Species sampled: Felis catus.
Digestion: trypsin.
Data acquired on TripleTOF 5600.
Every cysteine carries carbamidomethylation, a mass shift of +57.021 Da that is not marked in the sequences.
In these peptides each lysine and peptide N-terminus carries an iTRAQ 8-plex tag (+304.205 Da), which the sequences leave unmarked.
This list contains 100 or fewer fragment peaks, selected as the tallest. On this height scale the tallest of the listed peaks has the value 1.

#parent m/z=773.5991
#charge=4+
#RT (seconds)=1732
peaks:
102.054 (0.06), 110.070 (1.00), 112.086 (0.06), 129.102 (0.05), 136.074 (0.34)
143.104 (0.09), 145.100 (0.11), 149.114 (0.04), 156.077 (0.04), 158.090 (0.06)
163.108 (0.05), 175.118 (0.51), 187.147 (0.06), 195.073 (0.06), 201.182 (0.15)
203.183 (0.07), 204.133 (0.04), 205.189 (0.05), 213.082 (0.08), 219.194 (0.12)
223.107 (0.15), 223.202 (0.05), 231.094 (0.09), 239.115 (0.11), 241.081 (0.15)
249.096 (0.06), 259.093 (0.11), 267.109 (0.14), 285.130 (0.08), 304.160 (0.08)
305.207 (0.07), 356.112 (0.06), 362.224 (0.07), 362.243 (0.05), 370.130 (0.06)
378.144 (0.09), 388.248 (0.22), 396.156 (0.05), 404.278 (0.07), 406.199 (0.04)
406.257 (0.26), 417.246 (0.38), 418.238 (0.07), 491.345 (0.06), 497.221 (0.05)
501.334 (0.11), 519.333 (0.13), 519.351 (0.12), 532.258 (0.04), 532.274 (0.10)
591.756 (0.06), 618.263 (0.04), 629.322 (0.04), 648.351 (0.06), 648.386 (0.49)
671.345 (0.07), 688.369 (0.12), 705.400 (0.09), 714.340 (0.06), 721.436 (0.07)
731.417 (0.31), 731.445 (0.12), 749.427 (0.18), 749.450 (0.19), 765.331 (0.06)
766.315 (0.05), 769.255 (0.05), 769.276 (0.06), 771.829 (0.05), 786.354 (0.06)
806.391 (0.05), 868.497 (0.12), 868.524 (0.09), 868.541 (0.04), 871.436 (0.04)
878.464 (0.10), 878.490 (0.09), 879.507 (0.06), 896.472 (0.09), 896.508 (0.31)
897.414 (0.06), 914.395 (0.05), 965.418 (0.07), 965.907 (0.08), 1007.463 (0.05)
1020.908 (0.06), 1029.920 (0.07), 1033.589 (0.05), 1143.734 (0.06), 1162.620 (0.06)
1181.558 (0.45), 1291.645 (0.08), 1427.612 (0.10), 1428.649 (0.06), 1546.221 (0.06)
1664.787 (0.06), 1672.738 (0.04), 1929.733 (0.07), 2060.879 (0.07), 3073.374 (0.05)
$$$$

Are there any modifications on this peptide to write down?
No, nothing to report.

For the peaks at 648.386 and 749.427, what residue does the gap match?
The distance between the peaks is 101.041, which fits the residue mass of threonine (T), 101.048.

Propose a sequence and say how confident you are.
1) TLETFHEEEEDMDSYQDRDLER (confidence 0.99)

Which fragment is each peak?
102.054: imm E
110.070: imm H
112.086: imm R-NH3
136.074: imm Y
158.090: y1-NH3
175.118: y1
239.115: internal-HE-CO
241.081: internal-EE-H2O
249.096: internal-HE-H2O
259.093: internal-EE
267.109: internal-HE
304.160: y2
406.257: b1
417.246: y3
491.345: a2
501.334: b2-H2O
519.351: b2
532.274: y4
648.386: b3
671.345: y5-NH3
688.369: y5
721.436: a4
731.417: b4-H2O
749.427: b4
771.829: y12 2+
878.490: b5-H2O
896.508: b5
1020.908: y16-H2O 2+
1029.920: y16 2+
1162.620: b7
1181.558: y9
1291.645: b8
1427.612: y11
1664.787: b11

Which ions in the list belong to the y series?
y1, y2, y3, y4, y5, y9, y11, y12 and y16.

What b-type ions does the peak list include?
b1, b2, b3, b4, b5, b7, b8 and b11.

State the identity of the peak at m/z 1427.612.
The annotation at m/z 1427.612 is y11, which stands for the last 11 residues (MDSYQDRDLER), charge 1+.

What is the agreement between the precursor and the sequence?
Since the calculated m/z is 773.5990, the error works out to +0.2 ppm.